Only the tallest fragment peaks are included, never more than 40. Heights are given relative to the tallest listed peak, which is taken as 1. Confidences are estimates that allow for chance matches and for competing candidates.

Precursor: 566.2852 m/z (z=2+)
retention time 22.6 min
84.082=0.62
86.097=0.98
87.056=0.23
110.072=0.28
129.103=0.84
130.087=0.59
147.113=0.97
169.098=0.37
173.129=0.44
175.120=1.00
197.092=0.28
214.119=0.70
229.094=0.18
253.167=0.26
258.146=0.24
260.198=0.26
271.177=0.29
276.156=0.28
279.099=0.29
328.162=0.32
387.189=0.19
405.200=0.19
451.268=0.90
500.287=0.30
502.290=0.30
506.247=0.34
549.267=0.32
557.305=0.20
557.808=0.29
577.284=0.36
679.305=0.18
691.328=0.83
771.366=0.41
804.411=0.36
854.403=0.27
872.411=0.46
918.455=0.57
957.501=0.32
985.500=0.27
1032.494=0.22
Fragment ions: y1 +K = 147.113, y2 +E = 276.156, y3 +E = 405.200, y4 +T = 506.247, y5 +A = 577.284, y6 +N = 691.328, y7 +L = 804.411, y8 +N = 918.455, y9 +N = 1032.494, b2 +VN = 214.119, b3 +N = 328.162, y1-H2O = 129.103, y1-NH3 = 130.087, y2-H2O = 258.146, y3-H2O = 387.189, b2-NH3 = 197.092, int NN = 229.094, immonium K-NH3 = 84.082, immonium L/I = 86.097, immonium N = 87.056
What it could be:
- VNNLNATEEK, probability 99%
Intensity explained: 56% | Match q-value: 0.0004 | Protein's organism: Mus musculus | Precursor neutral mass: 1130.556 Da | Termini: one end was not made by the enzyme | Order not fixed by the main ion series: none

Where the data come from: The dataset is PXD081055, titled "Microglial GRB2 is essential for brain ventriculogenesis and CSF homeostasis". The sample was taken from Mus musculus. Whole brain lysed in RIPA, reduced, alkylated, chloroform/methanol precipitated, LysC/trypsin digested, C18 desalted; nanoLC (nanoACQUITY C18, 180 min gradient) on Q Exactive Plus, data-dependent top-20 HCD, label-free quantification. Recorded for this sample: material: whole brain; genotype: wild type (Grb2 fl/fl control). Protease: trypsin. Setup: Q Exactive Plus, HCD.